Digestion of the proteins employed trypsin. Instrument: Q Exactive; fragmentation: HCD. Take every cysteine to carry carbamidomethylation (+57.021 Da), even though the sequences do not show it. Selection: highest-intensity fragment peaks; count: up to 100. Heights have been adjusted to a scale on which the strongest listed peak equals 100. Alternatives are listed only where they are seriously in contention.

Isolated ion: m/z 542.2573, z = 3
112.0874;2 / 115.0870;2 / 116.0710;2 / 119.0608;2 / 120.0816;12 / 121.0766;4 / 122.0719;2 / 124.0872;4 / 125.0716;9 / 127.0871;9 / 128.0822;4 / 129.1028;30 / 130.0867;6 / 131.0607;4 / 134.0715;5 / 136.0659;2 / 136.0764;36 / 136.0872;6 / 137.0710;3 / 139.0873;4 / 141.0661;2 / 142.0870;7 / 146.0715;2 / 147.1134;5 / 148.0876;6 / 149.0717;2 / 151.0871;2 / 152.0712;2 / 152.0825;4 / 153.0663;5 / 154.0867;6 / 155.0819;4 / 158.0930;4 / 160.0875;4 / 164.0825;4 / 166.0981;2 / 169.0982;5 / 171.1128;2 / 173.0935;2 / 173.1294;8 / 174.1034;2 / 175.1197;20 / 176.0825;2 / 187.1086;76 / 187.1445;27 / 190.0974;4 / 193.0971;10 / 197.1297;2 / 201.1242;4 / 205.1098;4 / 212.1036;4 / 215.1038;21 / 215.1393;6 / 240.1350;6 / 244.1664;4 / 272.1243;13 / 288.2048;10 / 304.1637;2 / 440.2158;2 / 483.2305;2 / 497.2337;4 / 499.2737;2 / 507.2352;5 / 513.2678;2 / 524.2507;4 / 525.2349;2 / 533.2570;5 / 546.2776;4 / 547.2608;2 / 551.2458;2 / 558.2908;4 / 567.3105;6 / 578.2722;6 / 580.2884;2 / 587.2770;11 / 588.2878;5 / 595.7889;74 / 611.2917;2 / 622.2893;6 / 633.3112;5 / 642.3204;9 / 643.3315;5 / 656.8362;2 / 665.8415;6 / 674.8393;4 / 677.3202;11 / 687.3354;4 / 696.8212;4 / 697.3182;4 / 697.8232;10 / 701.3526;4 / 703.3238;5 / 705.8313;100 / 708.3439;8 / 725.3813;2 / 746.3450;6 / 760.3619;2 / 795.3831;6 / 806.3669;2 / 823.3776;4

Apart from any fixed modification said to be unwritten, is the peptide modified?
Negative.

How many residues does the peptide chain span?
14 residues in total.

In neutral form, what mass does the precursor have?
Neutral mass: 1623.750 Da; formula: (m/z − 1.00728) × 3.

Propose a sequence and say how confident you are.
DVGYPNRDGAYQNR
How sure: 99%

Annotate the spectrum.
y12^2 = 705.8313, a2 = 187.1086, y10^2 = 595.7889, imm Y = 136.0764, b2 = 215.1038, y1 = 175.1197, b3 = 272.1243, y11^2 = 677.3202, y10-NH3^2 = 587.2770, y6 = 708.3439, y7 = 823.3776, y12-NH3^2 = 697.3182, y12-H2O^2 = 696.8212, y1-NH3 = 158.0930, internal PN = 212.1036, internal PNRD = 483.2305, internal PNRDGA = 611.2917, imm R-NH3 = 112.0874, y4 = 580.2884, y9^2 = 547.2608

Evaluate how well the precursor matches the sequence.
The error is +6.8 ppm relative to the theoretical m/z of 542.2536.